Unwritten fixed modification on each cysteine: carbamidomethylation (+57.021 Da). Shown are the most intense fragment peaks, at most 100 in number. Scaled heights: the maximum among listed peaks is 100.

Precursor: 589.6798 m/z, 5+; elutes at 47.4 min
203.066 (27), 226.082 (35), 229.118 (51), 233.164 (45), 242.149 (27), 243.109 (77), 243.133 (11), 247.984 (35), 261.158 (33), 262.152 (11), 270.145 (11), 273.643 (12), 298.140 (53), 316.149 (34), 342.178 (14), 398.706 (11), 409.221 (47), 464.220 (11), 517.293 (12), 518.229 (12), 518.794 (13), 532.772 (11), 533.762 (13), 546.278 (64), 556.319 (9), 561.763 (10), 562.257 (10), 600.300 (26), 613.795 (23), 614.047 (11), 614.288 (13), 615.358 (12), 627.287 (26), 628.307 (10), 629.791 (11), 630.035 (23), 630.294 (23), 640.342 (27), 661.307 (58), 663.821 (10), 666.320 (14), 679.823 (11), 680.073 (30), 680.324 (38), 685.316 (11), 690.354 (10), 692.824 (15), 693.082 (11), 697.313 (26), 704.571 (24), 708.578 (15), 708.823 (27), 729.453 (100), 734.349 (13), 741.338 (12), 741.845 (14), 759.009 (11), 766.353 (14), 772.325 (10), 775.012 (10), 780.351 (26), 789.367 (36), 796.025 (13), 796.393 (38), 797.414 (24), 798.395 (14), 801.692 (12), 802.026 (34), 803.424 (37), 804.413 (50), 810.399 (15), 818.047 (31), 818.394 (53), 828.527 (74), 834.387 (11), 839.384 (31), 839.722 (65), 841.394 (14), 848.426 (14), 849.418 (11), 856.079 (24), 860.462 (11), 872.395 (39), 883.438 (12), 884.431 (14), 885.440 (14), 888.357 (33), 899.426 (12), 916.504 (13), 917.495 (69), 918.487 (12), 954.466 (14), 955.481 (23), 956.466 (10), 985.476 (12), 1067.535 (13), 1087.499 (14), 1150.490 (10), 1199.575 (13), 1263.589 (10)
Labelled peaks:
mz,ion
262.152,y(2) +SR
409.221,y(3) +F
546.278,y(4) +H
273.643,y(4)^2
661.307,y(5) +D
789.367,y(6) +Q
518.229,y(8)^2 +VM(ox)
1150.490,y(9) +D
1263.589,y(10) +L
766.353,y(12)^2 +HM
630.294,y(15)^3 +QQT
801.692,y(19)^3
839.384,y(20)^3 +L
229.118,b(2) +ID
316.149,b(3) +S
841.394,b(14)^2
1199.575,y(10)-CH4SO
734.349,y(12)-CH4SO^2
872.395,y(14)-NH3^2
298.140,b(3)-H2O
839.722,y(20)^3 M+1
Proposed peptide: IDSLLENDRQQTHMLDVM(ox)QDHFSR
Estimated confidence: 0.98
Modified residues: oxidation on M18
Molecular formula: C122H194N38O43S2
Calculated mass: 2943.3603 Da
Explained intensity: 26%
Protein's organism: Homo sapiens
Measured neutral mass: 2943.363 Da

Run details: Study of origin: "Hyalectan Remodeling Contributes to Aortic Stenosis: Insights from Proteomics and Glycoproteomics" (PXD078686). The origin of the sample is Homo sapiens. Experimental condition: material: aortic valve leaflet; extract: 4 M guanidine hydrochloride extract (core matrisome), deglycosylated. For digestion, trypsin was used. Instrument: Q Exactive HF (fragmentation by HCD).